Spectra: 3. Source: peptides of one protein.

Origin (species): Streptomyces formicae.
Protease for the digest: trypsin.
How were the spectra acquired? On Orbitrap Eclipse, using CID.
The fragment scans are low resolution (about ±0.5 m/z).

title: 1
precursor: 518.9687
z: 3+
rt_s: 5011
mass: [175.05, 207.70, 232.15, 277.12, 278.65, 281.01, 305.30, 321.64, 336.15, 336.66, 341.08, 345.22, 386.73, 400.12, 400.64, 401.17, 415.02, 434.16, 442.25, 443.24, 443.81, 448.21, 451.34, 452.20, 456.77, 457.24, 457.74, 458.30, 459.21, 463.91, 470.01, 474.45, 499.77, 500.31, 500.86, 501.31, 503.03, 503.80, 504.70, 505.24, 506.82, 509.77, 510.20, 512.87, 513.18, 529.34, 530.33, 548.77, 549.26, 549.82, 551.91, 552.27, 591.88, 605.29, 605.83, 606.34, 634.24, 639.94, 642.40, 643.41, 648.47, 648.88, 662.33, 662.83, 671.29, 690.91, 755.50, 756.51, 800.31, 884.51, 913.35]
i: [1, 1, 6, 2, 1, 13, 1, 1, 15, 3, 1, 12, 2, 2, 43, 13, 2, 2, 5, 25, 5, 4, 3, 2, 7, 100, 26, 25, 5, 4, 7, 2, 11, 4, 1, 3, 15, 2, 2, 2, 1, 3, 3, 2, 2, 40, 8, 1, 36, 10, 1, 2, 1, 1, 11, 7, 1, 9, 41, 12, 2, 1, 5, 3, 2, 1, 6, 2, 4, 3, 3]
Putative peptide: [+304.2071]-HGGDEILALLGR
ID confidence: secure, 99%
Peaks accounted for:
mz,ion
232.15,y2
336.15,b4++
345.22,y3
400.64,b5++
442.25,b1
443.24,y8++
448.21,b6-H2O++
457.24,b6++
458.30,y4
459.21,y4 isotope
500.31,y9++
529.34,y5
530.33,y5 isotope
549.26,b8++
605.83,b9++
642.40,y6
643.41,y6 isotope
662.33,b10++
755.50,y7
756.51,y7 isotope
800.31,b5
884.51,y8
913.35,b6

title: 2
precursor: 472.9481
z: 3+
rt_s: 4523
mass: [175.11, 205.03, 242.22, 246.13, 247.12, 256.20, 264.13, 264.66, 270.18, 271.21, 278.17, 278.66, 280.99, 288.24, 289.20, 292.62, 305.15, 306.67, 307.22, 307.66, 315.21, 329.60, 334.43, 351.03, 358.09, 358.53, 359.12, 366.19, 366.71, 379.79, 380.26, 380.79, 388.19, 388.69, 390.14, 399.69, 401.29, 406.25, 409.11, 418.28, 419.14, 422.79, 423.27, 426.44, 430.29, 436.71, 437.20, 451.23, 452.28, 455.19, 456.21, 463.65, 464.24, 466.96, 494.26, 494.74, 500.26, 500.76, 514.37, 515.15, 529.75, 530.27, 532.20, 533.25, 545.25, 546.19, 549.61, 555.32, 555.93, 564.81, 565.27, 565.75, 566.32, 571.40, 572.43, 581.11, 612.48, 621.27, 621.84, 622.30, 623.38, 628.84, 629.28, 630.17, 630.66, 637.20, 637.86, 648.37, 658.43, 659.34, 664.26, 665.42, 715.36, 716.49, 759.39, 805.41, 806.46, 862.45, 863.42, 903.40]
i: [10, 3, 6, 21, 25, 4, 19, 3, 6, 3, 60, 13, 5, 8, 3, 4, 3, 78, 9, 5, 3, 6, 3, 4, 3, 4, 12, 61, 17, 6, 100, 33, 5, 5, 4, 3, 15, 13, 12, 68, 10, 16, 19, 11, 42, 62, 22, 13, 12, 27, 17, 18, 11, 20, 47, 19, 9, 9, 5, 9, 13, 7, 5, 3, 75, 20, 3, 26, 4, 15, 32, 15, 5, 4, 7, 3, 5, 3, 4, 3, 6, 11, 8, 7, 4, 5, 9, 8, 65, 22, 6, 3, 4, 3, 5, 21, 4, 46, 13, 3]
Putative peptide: [+304.2071]-LHGFLDAAIR
ID confidence: secure, 99%
Peaks accounted for:
mz,ion
175.11,y1
270.18,y2-H2O
278.17,b2++
288.24,y2
306.67,b3++
359.12,y3
380.26,b4++
418.28,b1
419.14,b1 isotope
430.29,y4
436.71,b5++
466.96,p-H2O+++
494.26,b6++
500.76,y9++
529.75,b7++
545.25,y5
546.19,y5 isotope
555.32,b2
565.27,b8++
612.48,b3
621.84,b9++
658.43,y6
659.34,y6 isotope
759.39,b4
805.41,y7
806.46,y7 isotope
862.45,y8
863.42,y8 isotope

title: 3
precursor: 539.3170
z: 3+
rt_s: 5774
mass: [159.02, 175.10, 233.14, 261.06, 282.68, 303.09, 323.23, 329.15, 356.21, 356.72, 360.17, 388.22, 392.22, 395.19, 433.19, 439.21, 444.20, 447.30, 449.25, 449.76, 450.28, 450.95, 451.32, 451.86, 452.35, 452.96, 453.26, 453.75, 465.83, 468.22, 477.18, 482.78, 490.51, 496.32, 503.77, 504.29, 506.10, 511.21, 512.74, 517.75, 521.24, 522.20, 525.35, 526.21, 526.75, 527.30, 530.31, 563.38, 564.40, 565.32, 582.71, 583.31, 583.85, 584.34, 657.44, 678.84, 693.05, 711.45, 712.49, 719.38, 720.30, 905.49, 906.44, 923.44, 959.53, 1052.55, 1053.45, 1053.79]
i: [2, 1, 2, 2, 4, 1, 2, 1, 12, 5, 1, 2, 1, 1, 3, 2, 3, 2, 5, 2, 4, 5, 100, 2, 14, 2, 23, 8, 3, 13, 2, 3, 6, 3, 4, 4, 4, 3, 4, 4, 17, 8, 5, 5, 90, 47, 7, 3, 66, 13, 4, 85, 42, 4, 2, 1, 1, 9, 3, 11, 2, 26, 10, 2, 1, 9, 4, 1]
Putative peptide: [+304.2071]-GELDWFLK[+304.2071]
ID confidence: secure, 99%
Peaks accounted for:
mz,ion
282.68,y2++
356.21,y3++
444.20,b5-H2O++
449.25,y4++
451.32,y1
453.26,b5++
517.75,b6-H2O++
526.75,b6++
563.38,y6++
564.40,y2
565.32,y2 isotope
583.31,b7++
711.45,y3
712.49,y3 isotope
719.38,b4
720.30,b4 isotope
905.49,b5
906.44,b5 isotope
1052.55,b6
1053.45,b6 isotope

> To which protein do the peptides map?
Uncharacterized protein (KY5_2769c, A0A291Q8H1).

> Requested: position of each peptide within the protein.
GELDWFLK (216-223), LHGFLDAAIR (270-279), HGGDEILALLGR (484-495).

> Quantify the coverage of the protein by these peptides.
Sequence coverage is 5% (30 of 609 residues).